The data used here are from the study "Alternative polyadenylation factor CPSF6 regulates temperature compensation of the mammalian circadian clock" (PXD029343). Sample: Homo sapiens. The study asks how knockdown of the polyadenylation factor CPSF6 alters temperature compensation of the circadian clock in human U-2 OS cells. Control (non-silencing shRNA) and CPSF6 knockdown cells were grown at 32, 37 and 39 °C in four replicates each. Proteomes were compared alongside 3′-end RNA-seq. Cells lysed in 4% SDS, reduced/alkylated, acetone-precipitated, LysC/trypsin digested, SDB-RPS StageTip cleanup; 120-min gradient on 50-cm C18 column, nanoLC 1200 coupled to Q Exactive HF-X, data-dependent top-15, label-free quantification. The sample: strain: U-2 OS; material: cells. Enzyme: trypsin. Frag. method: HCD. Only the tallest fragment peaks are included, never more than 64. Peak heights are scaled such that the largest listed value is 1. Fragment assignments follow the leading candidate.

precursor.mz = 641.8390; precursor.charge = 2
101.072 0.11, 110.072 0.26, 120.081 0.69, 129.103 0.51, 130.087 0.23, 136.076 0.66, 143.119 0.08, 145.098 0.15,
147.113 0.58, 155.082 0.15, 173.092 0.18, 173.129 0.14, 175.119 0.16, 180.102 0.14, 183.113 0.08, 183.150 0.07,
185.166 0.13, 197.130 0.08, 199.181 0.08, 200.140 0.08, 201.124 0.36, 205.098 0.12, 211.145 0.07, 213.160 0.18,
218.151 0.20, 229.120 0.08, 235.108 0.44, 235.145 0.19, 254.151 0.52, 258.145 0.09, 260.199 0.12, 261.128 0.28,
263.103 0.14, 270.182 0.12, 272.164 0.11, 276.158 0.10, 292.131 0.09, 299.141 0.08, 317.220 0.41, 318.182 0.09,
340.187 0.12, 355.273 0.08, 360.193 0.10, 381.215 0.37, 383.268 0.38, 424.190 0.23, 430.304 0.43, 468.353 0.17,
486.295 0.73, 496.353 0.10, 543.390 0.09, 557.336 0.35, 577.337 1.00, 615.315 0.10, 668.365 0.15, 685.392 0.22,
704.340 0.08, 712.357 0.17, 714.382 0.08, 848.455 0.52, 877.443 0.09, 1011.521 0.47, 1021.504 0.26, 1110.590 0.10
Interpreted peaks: 101.07 (Imm-Q) | 129.10 (y1-H2O) | 130.09 (y1-NH3) | 136.08 (Imm-Y) | 145.10 (a2) | 147.11 (y1) | 155.08 (b2-H2O) | 173.09 (b2) | 254.15 (b3-H2O) | 258.15 (y2-H2O) | 272.16 (b3) | 276.16 (y2) | 340.19 (PLE internal) | 486.30 (y4) | 557.34 (y5) | 668.37 (y6-NH3) | 685.39 (y6) | 848.46 (y7) | 1011.52 (y8) | 1110.59 (y9)
Peptide: ATVYYQAPLEK (high)
Mods: none
Molecular formula: C60H91N13O18
Precursor mass error: +2.3 ppm
Share of listed intensity explained: 41%
Species: Homo sapiens
Observed mass: 1281.663 Da